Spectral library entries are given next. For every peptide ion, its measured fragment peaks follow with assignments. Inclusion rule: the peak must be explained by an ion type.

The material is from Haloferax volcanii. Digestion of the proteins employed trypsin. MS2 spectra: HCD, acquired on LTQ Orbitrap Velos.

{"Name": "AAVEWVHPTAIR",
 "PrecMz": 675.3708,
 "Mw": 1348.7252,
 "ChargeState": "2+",
 "m_z": [110.071,115.087,143.082,143.118,159.092,171.113,175.119,201.124,209.140,229.118,235.119,237.135,242.150,252.135,270.145,271.176,288.137,298.119,300.155,316.129,338.699,342.214,343.199,347.703,359.242,371.193,397.188,415.198,423.216,460.290,486.234,539.329,540.315,545.793,552.256,557.340,656.341,694.400,793.470,962.525,979.549,1108.591],
 "relInt": [0.283,0.134,0.198,0.055,0.181,0.063,0.250,0.040,0.030,0.135,0.102,0.076,0.277,0.049,0.068,0.035,0.040,0.047,0.054,0.078,0.032,0.044,0.068,0.132,0.035,0.197,0.026,0.084,0.073,0.057,0.030,0.050,0.144,0.027,0.041,1.000,0.024,0.812,0.425,0.029,0.398,0.326],
 "assignment": ["immonium H","a2","b2","internal-AV-CO","immonium W","internal-AV","y1","internal-VE-CO","internal-VH-CO","internal-VE","internal-HP","internal-VH","b3","internal-PTA-H2O","internal-PTA","y2-NH3","internal-EW-CO","internal-EW-H2O","internal-AVE","internal-EW","y6-H2O 2+","y3-NH3","a4","y6 2+","y3","b4","internal-VEW-H2O","internal-VEW","internal-WVH","y4","internal-AVEW","y5-H2O","y5-NH3","y9-H2O 2+","internal-EWVH","y5","b6","y6","y7","y8-NH3","y8","y9"]}
Confidence: 99%

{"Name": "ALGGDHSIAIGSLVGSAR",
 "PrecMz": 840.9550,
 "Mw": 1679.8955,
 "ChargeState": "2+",
 "m_z": [110.071,157.134,175.119,185.128,225.098,229.130,242.149,246.156,253.093,310.116,340.123,367.136,373.183,390.211,409.218,414.199,472.250,489.278,523.263,551.258,602.358,610.294,620.278,625.357,634.359,638.289,689.395,723.377,733.362,739.884,746.415,748.890,751.374,804.408,822.410,859.500,930.537,935.496,1043.623,1112.637,1130.654,1267.713,1496.789],
 "relInt": [0.550,0.217,0.199,0.127,0.194,0.041,0.045,0.037,0.071,0.036,0.041,0.093,0.060,0.134,0.046,0.035,0.056,0.088,0.303,0.194,0.065,0.148,0.220,0.056,0.045,0.449,0.099,0.085,0.120,0.046,0.715,0.038,0.145,0.033,0.181,0.444,1.000,0.041,0.583,0.084,0.847,0.138,0.089],
 "assignment": ["immonium H","a2","y1","b2","internal-HS","y2-NH3","b3","y2","internal-DH","internal-GDH","internal-DHS","internal-GGDH","y4-NH3","y4","internal-HSIA","b5","y5-NH3","y5","a6","b6","y6","a7","b7-H2O","y13-H2O 2+","y13 2+","b7","y7","a8","b8-H2O","y16-H2O 2+","y8","y16 2+","b8","b9-H2O","b9","y9","y10","b10","y11","y12-H2O","y12","y13","y16"]}
Confidence: 99%

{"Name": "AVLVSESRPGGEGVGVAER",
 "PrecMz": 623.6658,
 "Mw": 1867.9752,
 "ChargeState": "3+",
 "m_z": [102.055,112.087,143.118,157.108,158.092,171.113,175.119,185.165,187.071,213.161,284.197,514.260,531.284,612.345,635.828,687.376,700.346,743.865,793.399,849.942,930.466,1027.514],
 "relInt": [0.262,0.076,0.406,0.048,0.059,0.314,0.447,0.160,0.084,0.048,0.147,0.064,0.063,0.049,0.301,0.073,0.113,1.000,0.687,0.611,0.058,0.393],
 "assignment": ["immonium E","immonium R-NH3","a2","y1-H2O","y1-NH3","b2","y1","internal-VL-CO","internal-GE","internal-VL","b3","y11 2+","y5","y6-H2O","y13 2+","y7","y14 2+","y15 2+","y16 2+","y17 2+","y10","y11"]}
Confidence: 99%

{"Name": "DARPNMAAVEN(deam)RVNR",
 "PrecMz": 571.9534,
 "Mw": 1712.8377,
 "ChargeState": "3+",
 "m_z": [104.053,112.087,158.093,159.076,175.119,187.072,212.103,264.157,272.135,272.669,289.161,315.177,321.669,326.146,330.183,343.173,388.230,515.278,527.307,533.611,554.267,566.278,637.814,642.331,657.314,659.361,677.826,685.307,686.345,756.347,770.375,771.373,799.392,827.381,870.441,898.455,926.448,941.483,1027.503,1055.494,1170.514],
 "relInt": [0.133,0.216,0.094,0.260,0.570,0.128,0.222,0.127,0.119,0.703,0.118,0.086,0.177,0.083,1.000,0.210,0.234,0.167,0.168,0.579,0.514,0.119,0.120,0.313,0.086,0.123,0.082,0.318,0.558,0.185,0.094,0.453,0.199,0.444,0.123,0.170,0.088,0.170,0.207,0.159,0.112],
 "assignment": ["immonium M","immonium R-NH3","y1-NH3","a2","y1","b2","b4-NH3 2+","y4-NH3 2+","y2-NH3","y4 2+","y2","a3","y5-NH3 2+","b3-NH3","y5 2+","b3","y3","y9 2+","y4-NH3","y14 3+","b5","precursor-NH3 3+","y11 2+","y5-NH3","a6","y5","y12-NH3 2+","b6","y12 2+","b7","b14 2+","y6-NH3","a8","b8","y7-NH3","a9","b9","y8-NH3","a10","b10","b11"]}
Confidence: 99%

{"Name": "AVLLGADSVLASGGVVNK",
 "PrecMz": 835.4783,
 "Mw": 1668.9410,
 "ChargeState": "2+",
 "m_z": [129.102,143.118,147.112,171.113,187.107,199.180,213.159,227.175,242.149,244.128,261.155,284.197,301.151,313.185,331.124,355.232,357.177,360.224,573.337,660.367,731.406,844.488,1145.617,1273.674],
 "relInt": [0.153,0.536,0.075,1.000,0.065,0.216,0.073,0.164,0.075,0.095,0.292,0.760,0.128,0.064,0.097,0.093,0.086,0.212,0.204,0.364,0.292,0.307,0.081,0.229],
 "assignment": ["y1-H2O","a2","y1","b2","internal-SV","internal-LL-CO","internal-VL","internal-LL","internal-LGA","y2-NH3","y2","b3","internal-SGGV","internal-VVN","internal-GADS","internal-LLGA","internal-LGAD","y3","y6","y7","y8","y9","y12","y14"]}
Confidence: 99%

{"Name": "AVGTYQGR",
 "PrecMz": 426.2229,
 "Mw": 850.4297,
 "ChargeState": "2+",
 "m_z": [101.071,112.087,136.076,143.118,158.092,159.076,171.113,175.119,232.140,292.129,332.167,343.173,360.199,506.241,523.263,624.312,663.321,664.307,681.332,780.403],
 "relInt": [0.035,0.072,0.420,0.813,0.082,0.027,0.178,0.260,0.168,0.096,0.038,0.130,0.150,0.042,0.207,0.078,0.144,0.054,1.000,0.028],
 "assignment": ["immonium Q","immonium R-NH3","immonium Y","a2","y1-NH3","internal-GT","b2","y1","y2","internal-YQ","y6-H2O 2+","y3-NH3","y3","y4-NH3","y4","y5","y6-H2O","y6-NH3","y6","y7"]}
Confidence: 99%